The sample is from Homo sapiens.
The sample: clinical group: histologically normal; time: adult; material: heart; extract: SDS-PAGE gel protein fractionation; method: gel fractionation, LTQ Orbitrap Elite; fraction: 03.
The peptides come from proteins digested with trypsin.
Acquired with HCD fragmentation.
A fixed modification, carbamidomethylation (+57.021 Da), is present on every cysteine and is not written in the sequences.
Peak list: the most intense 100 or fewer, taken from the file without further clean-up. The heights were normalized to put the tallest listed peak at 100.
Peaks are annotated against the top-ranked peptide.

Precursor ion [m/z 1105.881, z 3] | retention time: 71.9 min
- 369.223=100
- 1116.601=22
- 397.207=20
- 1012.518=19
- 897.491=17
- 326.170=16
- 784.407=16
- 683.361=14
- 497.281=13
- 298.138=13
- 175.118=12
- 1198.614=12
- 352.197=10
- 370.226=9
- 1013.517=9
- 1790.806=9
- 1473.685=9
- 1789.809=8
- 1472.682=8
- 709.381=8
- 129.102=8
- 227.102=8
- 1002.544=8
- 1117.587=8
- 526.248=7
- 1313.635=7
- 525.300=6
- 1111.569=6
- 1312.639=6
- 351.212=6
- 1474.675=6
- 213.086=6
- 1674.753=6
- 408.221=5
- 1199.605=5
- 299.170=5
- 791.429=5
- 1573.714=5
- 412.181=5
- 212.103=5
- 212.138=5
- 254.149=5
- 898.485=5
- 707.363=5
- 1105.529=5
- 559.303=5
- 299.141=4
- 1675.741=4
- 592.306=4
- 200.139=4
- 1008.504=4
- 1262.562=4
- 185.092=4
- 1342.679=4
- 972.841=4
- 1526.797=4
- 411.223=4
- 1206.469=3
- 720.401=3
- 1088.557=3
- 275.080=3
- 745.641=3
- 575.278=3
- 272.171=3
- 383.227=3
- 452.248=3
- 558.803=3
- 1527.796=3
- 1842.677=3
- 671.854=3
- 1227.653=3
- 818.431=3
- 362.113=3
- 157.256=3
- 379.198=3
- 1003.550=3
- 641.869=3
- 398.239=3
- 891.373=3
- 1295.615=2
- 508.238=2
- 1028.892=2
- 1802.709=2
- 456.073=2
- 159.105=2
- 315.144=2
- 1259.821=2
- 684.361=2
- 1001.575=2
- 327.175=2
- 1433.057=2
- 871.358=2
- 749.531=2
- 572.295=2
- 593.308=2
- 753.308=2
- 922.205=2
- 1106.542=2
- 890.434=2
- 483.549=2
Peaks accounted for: 175.12 y1, 272.17 y2, 369.22 y3, 497.28 y4, 683.36 y5, 784.41 y6, 897.49 y7, 1012.52 y8, 1198.61 y10, 1472.68 y12, 1789.81 y15, 213.09 b2, 326.17 b3, 397.21 b4, 525.30 b5, 709.38 b7, 452.25 b9(2+), 1116.60 b11, 558.80 b11(2+), 1342.68 b13, 671.85 b13(2+), 707.36 b14(2+), 1526.80 b15, 351.21 y3-18, 352.20 y3-17, 379.20 b4-18, 254.15 b5-18(2+), 185.09 a2, 200.14 AK internal, 212.10 NP internal, 227.10 PE internal, 275.08 CN internal, 298.14 PEA internal, 315.14 WQ internal, 362.11 CNS internal, 408.22 PPVN internal, 411.22 PEAI internal, 412.18 NPEA internal, 526.25 PEAID internal, 592.31 PSPPVN internal, 299.14 PEA internal iso1, 327.18 b3 iso1, 370.23 y3 iso1, 593.31 PSPPVN internal iso1, 684.36 y5 iso1, 1013.52 y8 iso1, 1473.69 y12 iso1, 1527.80 b15 iso1, 1790.81 y15 iso1
Interpretation: DPIAKPSPPVNPEAIDTTCNSVDLTWQPPR
ID confidence: 0.99
Modified residues: only the fixed ones; Intensity explained: 71%; Bonds covered: 20 of 29; Taxon: Homo sapiens